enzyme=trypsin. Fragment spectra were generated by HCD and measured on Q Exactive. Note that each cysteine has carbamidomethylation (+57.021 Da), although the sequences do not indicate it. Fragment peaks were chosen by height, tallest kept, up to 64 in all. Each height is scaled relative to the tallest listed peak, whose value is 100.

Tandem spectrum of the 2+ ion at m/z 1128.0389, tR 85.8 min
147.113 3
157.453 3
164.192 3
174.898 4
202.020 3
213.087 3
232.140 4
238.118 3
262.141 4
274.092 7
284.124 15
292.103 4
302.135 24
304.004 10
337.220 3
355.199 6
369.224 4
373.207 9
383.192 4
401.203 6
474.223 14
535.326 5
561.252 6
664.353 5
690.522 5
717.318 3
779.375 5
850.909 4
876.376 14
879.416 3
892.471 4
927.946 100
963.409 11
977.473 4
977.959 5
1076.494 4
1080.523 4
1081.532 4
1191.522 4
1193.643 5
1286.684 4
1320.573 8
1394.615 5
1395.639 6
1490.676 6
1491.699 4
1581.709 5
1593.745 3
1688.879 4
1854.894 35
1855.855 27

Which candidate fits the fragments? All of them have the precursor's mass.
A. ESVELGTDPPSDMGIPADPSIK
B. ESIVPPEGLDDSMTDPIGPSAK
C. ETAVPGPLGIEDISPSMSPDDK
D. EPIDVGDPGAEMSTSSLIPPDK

Answer: C
b and y ions matched in the spectrum: 1 for A, 1 for B, 18 for C and 2 for D.

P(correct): 99%
Peaks accounted for: [(147.113, "y1"), (213.087, "b2-H2O"), (262.141, "y2"), (284.124, "b3-H2O"), (302.135, "b3"), (373.207, "a4"), (383.192, "b4-H2O"), (401.203, "b4"), (474.223, "y4"), (535.326, "PGPLGI internal"), (561.252, "y5"), (717.318, "y13²⁺"), (850.909, "y16²⁺"), (876.376, "y8"), (879.416, "y17²⁺"), (927.946, "y18²⁺"), (963.409, "y9"), (977.473, "y19²⁺"), (1076.494, "y10"), (1191.522, "y11"), (1320.573, "y12"), (1490.676, "y14"), (1854.894, "y18")]